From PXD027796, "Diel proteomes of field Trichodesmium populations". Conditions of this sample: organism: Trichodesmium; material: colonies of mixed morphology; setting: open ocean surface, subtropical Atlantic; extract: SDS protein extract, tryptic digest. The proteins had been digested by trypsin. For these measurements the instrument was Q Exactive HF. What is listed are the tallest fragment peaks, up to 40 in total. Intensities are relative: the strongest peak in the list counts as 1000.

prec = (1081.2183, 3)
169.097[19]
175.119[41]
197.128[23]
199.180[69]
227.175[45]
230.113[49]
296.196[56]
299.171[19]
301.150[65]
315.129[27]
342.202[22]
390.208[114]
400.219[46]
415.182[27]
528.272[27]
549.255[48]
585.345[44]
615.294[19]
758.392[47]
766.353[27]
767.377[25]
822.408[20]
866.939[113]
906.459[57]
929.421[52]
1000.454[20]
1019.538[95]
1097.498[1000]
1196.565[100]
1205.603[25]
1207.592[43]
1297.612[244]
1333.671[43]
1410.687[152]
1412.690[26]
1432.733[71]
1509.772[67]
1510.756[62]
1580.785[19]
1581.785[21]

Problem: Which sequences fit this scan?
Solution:
  LIDDASKYLGEQVTQAVITVPAYFNDSQR (prob. 0.99)

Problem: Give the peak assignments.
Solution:
169.097 internal PA
175.119 y1
197.128 internal VP
199.180 a2
227.175 b2
230.113 internal TQ
299.171 internal QAV
301.150 internal TQA
315.129 internal GEQ
342.202 b3
390.208 y3
400.219 internal VTQA
415.182 internal IDDA
528.272 b5
549.255 y9 2+
615.294 b6
758.392 b14-H2O 2+
766.353 y6
822.408 b15-H2O 2+
866.939 b16 2+
906.459 b8
929.421 y7
1000.454 y8
1019.538 b9
1097.498 y9
1196.565 y10
1205.603 b11
1297.612 y11
1333.671 b12
1410.687 y12
1432.733 b13
1509.772 y13
1580.785 y14
1581.785 y14 isotope